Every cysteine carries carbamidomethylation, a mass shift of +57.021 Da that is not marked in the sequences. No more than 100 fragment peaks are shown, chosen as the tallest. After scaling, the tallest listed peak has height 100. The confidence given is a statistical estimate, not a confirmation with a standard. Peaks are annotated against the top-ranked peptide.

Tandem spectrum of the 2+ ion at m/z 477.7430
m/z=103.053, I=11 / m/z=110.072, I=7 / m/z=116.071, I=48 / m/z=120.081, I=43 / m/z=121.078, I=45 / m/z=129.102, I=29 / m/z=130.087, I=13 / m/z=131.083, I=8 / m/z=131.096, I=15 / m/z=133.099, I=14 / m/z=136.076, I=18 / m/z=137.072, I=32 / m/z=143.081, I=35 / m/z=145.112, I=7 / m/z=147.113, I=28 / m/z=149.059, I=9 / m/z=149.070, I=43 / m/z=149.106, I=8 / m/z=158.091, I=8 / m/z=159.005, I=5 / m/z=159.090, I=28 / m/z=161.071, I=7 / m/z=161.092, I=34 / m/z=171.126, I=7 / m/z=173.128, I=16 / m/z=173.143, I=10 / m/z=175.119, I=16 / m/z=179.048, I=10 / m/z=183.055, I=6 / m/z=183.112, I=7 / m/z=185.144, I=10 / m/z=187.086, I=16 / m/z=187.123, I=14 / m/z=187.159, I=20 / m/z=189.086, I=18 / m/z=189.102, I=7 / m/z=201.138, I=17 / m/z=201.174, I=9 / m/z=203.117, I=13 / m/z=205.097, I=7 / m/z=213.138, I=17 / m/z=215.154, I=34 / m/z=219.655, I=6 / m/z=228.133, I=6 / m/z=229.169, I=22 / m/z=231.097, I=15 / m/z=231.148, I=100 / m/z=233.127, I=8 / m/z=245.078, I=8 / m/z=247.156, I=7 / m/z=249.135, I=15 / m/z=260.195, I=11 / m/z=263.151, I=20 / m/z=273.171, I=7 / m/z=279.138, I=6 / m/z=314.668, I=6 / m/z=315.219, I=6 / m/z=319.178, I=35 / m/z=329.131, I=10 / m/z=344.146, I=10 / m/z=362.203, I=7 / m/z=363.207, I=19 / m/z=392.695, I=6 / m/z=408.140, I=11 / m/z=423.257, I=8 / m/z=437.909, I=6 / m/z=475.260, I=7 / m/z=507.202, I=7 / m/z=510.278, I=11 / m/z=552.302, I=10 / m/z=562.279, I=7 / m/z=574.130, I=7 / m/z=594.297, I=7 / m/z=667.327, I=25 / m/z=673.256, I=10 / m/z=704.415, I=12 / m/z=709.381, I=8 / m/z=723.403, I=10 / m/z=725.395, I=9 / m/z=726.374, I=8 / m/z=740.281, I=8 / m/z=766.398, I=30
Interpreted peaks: y1 +K (147.113), y2 +I (260.195), y3 +Y (423.257), y4 +E (552.302), y5 +D (667.327), y6 +V (766.398), b2 +ST (189.086), y1-H2O (129.102), y1-NH3 (130.087), a2 (161.092), imm Y (136.076)
Possible identities: {"STVDEYIK": "confident"}
Elemental formula: C42H67N9O16; Theoretical neutral mass: 953.4706 Da; Precursor error: +0.9 ppm; Explained intensity: 18%; Backbone bonds with an ion: 6 of 7; Protein match: methionine--tRNA ligase (LOC112290506, A9SRC9); Precursor neutral mass: 953.471 Da; Residues the ladder does not order: S1-T2

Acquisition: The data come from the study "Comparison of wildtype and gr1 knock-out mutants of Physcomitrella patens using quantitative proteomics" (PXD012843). The sample under study is from Physcomitrium patens. The study asks how loss of the plastid/mitochondrial glutathione reductase GR1 affects the moss proteome and redox balance. Wild-type background (redox sensor line) and gr1 knockout protonema were metabolically labelled with 15N and mixed, under low light or after 1 h of high light, with one label swap per light condition. Sample details: material: protonema; treatment: low light; mixed genotypes: wild type background (plastid roGFP2 sensor line) and gr1 knockout. Digested with trypsin. For these measurements the instrument was Q Exactive and fragmentation was done by HCD.